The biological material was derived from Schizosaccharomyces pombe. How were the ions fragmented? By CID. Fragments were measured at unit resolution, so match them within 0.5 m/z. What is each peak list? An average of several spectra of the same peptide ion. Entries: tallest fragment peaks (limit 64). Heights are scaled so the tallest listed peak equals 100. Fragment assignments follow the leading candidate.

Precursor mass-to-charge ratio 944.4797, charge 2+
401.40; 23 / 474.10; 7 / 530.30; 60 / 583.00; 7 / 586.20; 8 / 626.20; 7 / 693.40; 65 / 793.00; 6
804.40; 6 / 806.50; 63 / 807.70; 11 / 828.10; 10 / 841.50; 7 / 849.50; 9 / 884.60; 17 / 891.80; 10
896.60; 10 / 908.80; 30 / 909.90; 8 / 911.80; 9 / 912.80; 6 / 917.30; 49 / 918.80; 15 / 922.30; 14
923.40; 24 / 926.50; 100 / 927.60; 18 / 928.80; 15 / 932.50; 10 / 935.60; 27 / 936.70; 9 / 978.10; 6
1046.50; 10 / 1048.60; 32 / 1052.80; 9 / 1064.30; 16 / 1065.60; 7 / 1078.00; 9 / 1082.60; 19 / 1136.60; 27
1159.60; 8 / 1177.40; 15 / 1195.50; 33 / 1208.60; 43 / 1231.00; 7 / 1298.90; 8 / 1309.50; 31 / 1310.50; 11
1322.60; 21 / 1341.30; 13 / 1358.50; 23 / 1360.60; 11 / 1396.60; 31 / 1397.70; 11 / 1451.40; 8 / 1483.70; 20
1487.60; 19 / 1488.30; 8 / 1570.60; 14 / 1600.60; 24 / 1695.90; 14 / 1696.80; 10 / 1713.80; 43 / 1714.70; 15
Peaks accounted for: 401.40 [y3 +LIR] | 530.30 [y4 +E] | 693.40 [y5 +Y] | 806.50 [y6 +L] | 1048.60 [y8 +LE] | 1208.60 [y9 +C(cam)] | 1309.50 [y10 +T] | 1396.60 [y11 +S] | 1483.70 [y12 +S] | 1570.60 [y13 +S] | 1082.60 [b10] | 1195.50 [b11 +L] | 1358.50 [b12 +Y] | 1487.60 [b13 +E] | 1600.60 [b14 +L] | 1713.80 [b15 +I] | 474.10 [b5-H2O] | 1064.30 [b10-H2O] | 1177.40 [b11-H2O] | 1695.90 [b15-H2O] | 1310.50 [y10 M+1] | 1397.70 [y11 M+1] | 1696.80 [b15-H2O M+1] | 1714.70 [b15 M+1]
Putative peptide: GLFSSSTC(cam)LELYELIR (0.99)
Chemical formula: C84H134N20O27S | Calculated mass: 1886.9448 Da | Backbone bonds with an ion: 12 of 15 | Source protein: Uncharacterized protein C6C3.09 (SPAC6C3.09, Q10312) | Position in protein: 271-286